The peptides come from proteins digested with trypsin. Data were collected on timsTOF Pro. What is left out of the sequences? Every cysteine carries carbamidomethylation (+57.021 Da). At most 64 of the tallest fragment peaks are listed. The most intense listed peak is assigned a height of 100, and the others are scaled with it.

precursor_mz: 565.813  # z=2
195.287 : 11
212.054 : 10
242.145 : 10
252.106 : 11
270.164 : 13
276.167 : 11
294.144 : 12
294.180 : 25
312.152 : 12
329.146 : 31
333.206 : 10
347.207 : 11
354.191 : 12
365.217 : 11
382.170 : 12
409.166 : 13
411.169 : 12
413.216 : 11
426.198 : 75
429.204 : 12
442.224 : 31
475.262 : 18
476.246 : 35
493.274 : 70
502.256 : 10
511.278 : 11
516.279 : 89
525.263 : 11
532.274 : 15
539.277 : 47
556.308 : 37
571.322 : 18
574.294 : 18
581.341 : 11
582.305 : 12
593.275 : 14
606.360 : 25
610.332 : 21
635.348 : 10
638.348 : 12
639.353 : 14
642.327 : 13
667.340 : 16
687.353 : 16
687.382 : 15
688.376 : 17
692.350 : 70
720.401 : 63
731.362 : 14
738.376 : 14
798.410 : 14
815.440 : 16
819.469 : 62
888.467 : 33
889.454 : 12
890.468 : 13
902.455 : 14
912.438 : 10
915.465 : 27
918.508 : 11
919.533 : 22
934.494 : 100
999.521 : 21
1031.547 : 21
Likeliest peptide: VPDVNLQAFK (tentative, 50%); or VPDVNIQAFK (tentative, 50%)
Precursor neutral mass: 1129.611 Da
Identified fragments, assuming the first: {"276.167": "y(2)-H2O", "294.144": "b(3)-H2O", "294.180": "y(2)", "312.152": "b(3)", "329.146": "DVN internal", "347.207": "y(3)-H2O", "365.217": "y(3)", "426.198": "PDVN internal", "442.224": "DVNL internal", "475.262": "y(4)-H2O", "476.246": "y(4)-NH3", "493.274": "y(4)", "516.279": "y(9)++", "525.263": "b(5)", "539.277": "PDVNL internal", "606.360": "y(5)", "638.348": "b(6)", "667.340": "PDVNLQ internal", "720.401": "y(6)", "819.469": "y(7)", "934.494": "y(8)", "1031.547": "y(9)"}